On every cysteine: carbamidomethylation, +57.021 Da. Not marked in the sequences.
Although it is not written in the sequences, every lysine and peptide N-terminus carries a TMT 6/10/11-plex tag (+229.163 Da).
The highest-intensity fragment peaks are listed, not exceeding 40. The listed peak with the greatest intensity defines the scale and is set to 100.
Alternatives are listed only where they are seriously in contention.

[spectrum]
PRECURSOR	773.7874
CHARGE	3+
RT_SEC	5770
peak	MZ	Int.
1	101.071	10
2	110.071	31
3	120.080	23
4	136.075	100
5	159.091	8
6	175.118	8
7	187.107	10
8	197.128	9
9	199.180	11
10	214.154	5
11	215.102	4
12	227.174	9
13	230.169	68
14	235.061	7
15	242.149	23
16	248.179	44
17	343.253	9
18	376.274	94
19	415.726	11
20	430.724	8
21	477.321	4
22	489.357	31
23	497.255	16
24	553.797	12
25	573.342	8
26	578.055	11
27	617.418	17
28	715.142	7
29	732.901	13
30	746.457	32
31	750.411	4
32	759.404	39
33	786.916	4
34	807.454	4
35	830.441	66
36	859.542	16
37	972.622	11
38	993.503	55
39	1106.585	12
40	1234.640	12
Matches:
* LTEADAYLQILIEQLK (confident, 99%)
Calculated mass: 2318.3503 Da
Error: -4.3 ppm
Share of listed intensity explained: 72%
Cleavages seen: 13 of 15
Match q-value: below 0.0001
Protein match: Oxysterol-binding protein-related protein 9 (Osbpl9, A2A8Z1)
Measured neutral mass: 2318.340 Da
Fragment assignments:
mz,ion
376.274,y1
489.357,y2
617.418,y3
746.457,y4
859.542,y5
972.622,y6
343.253,b1
573.342,b3
759.404,b5
830.441,b6
993.503,b7
1106.585,b8
1234.640,b9
199.180,internal IL-CO
214.154,internal LQ-CO
227.174,internal IL
242.149,internal LQ
101.071,imm(Q)
136.075,imm(Y)
230.169,cleaved tag

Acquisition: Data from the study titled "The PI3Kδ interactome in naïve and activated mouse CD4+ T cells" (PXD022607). This one is from Mus musculus. Recorded for this sample: material: CD4+ T cell blasts; extract: streptavidin affinity purification; mixed: p110δ-AviTag vs control pull-down, unstimulated vs TCR-stimulated. Proteins were cut into peptides with trypsin. Fragmentation by HCD; spectra measured on Q Exactive Plus.